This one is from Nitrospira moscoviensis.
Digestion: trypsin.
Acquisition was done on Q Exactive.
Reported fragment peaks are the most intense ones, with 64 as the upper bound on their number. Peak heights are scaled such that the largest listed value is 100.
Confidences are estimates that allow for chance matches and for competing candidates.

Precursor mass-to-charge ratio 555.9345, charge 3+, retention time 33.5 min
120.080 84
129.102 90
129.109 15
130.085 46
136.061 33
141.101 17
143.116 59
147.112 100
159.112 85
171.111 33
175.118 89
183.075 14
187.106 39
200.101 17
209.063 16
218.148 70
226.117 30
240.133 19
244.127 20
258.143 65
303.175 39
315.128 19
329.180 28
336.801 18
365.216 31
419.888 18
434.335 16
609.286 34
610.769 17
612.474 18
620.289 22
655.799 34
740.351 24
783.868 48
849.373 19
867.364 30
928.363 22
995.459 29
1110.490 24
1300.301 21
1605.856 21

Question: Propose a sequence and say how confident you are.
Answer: VSGLAQDKEEDEFAK
Probability correct: 99%

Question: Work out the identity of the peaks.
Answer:
120.080 imm. F
129.102 y1-H2O
130.085 y1-NH3
143.116 int. GL-CO
147.112 y1
159.112 a2
171.111 int. GL
187.106 b2
200.101 int. AQ
218.148 y2
226.117 b3-H2O
240.133 int. KE-H2O
244.127 b3
258.143 int. KE
315.128 int. AQD
329.180 int. SGLA
365.216 y3
609.286 y5
610.769 y10-H2O++
740.351 y13++
783.868 y14++
867.364 y7
995.459 y8
1110.490 y9

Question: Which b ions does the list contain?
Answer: b2 and b3.